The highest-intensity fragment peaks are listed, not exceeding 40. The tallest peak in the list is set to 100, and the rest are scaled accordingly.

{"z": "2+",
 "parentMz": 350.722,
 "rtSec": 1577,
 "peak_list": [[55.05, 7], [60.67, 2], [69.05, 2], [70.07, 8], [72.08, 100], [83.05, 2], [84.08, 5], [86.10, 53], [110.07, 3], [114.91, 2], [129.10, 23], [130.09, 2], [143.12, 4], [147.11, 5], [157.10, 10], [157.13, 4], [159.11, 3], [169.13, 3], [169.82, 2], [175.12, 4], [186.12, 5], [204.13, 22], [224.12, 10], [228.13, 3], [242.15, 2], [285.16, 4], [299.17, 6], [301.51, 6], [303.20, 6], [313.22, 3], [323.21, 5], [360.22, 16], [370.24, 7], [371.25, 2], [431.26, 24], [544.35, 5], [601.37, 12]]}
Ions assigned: imm. V = 72.08, imm. K-NH3 = 84.08, imm. L/I = 86.10, a(2) = 129.10, y(1)-NH3 = 130.09, y(1) = 147.11, b(2) = 157.10, y(2)-H2O = 186.12, y(2) = 204.13, internal-AGV = 228.13, internal-GIA = 242.15, internal-AGVG = 285.16, internal-GIAG = 299.17, y(3) = 303.20, b(4)-H2O = 323.21, y(4) = 360.22, y(5) = 431.26, y(6) = 544.35, y(7) = 601.37
Candidate: VGIAGVGK
Estimated probability: 0.99
Mods: none
Chemical formula: C31H57N9O9
Theoretical neutral mass: 699.4279 Da
Explained intensity: 81%
Cleavages seen: 7 of 7
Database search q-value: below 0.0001

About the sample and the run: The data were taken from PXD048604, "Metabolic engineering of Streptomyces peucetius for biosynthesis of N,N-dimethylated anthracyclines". Sample: Streptomyces peucetius subsp. caesius. Proteins were digested with trypsin. Instrument: Q Exactive HF (fragmentation by HCD).